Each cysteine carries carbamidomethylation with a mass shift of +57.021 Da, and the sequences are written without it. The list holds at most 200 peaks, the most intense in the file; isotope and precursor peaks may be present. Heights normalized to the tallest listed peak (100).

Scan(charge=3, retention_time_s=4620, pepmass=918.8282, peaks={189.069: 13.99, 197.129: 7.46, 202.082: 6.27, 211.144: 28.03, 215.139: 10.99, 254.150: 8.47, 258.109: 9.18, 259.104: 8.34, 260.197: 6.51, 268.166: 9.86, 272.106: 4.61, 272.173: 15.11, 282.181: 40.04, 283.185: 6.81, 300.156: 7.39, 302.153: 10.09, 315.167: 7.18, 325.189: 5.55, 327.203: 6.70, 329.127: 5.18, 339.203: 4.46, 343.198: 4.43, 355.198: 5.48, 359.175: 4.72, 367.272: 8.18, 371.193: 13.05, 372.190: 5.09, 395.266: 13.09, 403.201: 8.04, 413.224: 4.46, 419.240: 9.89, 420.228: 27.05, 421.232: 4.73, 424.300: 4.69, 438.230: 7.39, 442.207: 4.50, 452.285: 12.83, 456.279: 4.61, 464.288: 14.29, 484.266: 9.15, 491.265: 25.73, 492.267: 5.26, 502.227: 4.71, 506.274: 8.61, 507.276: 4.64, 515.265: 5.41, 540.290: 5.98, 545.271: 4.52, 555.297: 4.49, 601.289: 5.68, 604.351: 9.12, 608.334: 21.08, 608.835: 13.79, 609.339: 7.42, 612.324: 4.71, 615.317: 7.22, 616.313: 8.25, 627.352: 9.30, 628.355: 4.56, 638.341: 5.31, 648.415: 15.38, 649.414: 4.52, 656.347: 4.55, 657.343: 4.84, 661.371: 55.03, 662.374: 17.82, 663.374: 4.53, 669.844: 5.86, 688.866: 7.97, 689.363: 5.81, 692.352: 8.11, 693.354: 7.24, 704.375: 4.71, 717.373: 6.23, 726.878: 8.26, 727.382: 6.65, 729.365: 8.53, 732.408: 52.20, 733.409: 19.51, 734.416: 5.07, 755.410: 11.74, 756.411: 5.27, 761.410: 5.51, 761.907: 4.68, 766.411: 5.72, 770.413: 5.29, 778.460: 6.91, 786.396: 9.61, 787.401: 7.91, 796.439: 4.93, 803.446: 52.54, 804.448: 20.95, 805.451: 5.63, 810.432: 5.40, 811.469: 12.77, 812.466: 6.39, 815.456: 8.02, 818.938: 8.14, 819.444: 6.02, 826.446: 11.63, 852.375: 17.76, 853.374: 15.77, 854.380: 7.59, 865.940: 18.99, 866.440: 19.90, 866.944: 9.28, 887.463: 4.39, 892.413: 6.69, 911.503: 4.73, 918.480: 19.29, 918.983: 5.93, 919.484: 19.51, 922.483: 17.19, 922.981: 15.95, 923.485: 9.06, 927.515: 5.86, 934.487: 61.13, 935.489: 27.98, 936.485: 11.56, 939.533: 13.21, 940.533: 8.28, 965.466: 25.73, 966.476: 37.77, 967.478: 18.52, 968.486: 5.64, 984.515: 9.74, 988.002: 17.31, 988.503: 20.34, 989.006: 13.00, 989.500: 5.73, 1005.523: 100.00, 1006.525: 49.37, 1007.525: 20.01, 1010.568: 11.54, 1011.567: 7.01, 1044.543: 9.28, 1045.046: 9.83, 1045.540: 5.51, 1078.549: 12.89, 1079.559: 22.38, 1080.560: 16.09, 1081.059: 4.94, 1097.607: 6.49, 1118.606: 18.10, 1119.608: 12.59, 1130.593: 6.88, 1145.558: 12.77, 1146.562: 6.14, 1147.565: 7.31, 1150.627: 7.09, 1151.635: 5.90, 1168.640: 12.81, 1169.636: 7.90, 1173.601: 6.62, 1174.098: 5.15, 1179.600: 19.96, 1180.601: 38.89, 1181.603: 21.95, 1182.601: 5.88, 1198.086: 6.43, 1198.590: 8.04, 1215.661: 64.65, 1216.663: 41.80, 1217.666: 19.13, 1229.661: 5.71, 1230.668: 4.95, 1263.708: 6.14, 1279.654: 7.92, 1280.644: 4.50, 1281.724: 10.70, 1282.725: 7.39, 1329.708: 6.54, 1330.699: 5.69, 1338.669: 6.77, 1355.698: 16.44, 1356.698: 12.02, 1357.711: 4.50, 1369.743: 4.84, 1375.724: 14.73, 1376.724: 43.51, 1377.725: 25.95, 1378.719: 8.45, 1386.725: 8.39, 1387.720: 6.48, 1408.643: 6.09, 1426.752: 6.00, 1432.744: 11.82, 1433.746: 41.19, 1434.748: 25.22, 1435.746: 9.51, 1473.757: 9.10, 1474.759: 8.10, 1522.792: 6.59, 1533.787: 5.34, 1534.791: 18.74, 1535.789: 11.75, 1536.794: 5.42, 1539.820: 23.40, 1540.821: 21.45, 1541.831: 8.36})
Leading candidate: LAPIGPVYQAGTLSGNPIAMAAGLACLK (98%)
PTMs: only the fixed ones; Elemental formula: C123H204N32O35S2; Calculated mass: 2753.4608 Da; Explained intensity: 52%; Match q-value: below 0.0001; Order not fixed by the main ion series: L1-P3, P6-V7, G11-T12, L27-K28
Matched peaks: 260.20 y2, 420.23 y3, 491.27 y4, 604.35 y5, 661.37 y6, 732.41 y7, 803.45 y8, 934.49 y9, 1005.52 y10, 1118.61 y11, 1215.66 y12, 608.33 y12^2, 1329.71 y13, 1386.73 y14, 1473.76 y15, 1180.60 y24^2, 282.18 b3, 395.27 b4, 452.29 b5, 648.42 b7, 811.47 b8, 939.53 b9, 1010.57 b10, 1168.64 b12, 1281.72 b13, 1539.82 b16, 403.20 y3-NH3, 1150.63 b12-H2O, 1263.71 b13-H2O, 1522.79 b16-NH3, 367.27 a4, 1377.73 p^2, 197.13 int PV, 211.14 int PI, 215.14 int TL, 254.15 int GPV, 259.10 int SGN, 268.17 int PIG, 325.19 int NPI, 339.20 int APIG, 343.20 int AGTL, 372.19 int LSGN, 413.22 int PIAM, 464.29 int PIGPV, 484.27 int PIAMA, 555.30 int PIAMAA, 616.31 int PVYQAG, 627.35 int PIGPVY, 283.19 b3 isotope, 421.23 y3 isotope, 492.27 y4 isotope, 608.84 y12^2 isotope, 609.34 y12^2 2nd isotope, 628.36 int PIGPVY isotope, 649.41 b7 isotope, 662.37 y6 isotope, 663.37 y6 2nd isotope, 733.41 y7 isotope, 734.42 y7 2nd isotope, 804.45 y8 isotope, 805.45 y8 2nd isotope, 812.47 b8 isotope, 935.49 y9 isotope, 936.49 y9 2nd isotope, 940.53 b9 isotope, 1006.53 y10 isotope, 1007.53 y10 2nd isotope, 1011.57 b10 isotope, 1119.61 y11 isotope, 1151.64 b12-H2O isotope, 1169.64 b12 isotope, 1216.66 y12 isotope, 1217.67 y12 2nd isotope, 1282.73 b13 isotope, 1330.70 y13 isotope, 1387.72 y14 isotope, 1474.76 y15 isotope, 1540.82 b16 isotope, 1541.83 b16 2nd isotope
Further peaks fit a co-eluting peptide: GMLTGPVTILCWSFPR [z=2] - 189.07 b2, 272.17 y2, 302.15 b3, 419.24 y3, 506.27 y4, 656.35 b7, 692.35 y5, 852.38 y6, 965.47 y7, 1078.55 y8, 1179.60 y9, 1375.72 y11, 1432.74 y12, 1533.79 y13

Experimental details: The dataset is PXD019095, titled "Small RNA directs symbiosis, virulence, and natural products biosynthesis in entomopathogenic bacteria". The sample comes from Photorhabdus laumondii. Digestion enzyme: trypsin. Spectra were acquired on Q Exactive.